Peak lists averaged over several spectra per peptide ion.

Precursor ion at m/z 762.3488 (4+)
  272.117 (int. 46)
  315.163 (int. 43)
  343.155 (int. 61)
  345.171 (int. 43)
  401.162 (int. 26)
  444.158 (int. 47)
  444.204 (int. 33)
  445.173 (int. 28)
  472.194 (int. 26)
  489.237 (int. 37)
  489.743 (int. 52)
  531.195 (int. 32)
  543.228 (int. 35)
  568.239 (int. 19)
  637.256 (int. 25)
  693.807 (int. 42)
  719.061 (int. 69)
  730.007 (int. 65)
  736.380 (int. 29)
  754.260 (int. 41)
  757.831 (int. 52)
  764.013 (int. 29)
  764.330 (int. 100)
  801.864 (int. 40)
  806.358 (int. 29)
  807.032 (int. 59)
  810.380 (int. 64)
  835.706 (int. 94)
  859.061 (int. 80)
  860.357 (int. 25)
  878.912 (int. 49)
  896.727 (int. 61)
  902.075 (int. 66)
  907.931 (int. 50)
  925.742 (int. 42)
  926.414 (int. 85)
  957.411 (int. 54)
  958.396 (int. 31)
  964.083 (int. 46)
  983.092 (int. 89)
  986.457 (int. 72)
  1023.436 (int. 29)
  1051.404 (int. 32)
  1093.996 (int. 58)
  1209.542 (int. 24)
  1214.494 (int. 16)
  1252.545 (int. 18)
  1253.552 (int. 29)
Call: VGDAEASETSQSAGHPSTVEENQHHQVSK - 90%
Modified residues: none
Calculated monoisotopic mass: 3045.3660 Da
Matched intensity: 46%
Bonds covered: 12 of 28
Annotated peaks:
272.117	b3
315.163	a4
343.155	b4
444.204	a5
472.194	b5
489.237	y8++
543.228	b6
757.831	precursor-H2O++++
801.864	y14-NH3++
806.358	b17++
810.380	y14++
859.061	y24+++
860.357	b9
878.912	y15++
902.075	y25+++
925.742	y26+++
964.083	y27+++
983.092	y28+++
986.457	y18++
1093.996	y20++
1252.545	y23++

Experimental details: Taxonomy: Zea mays. Frag. method: CID.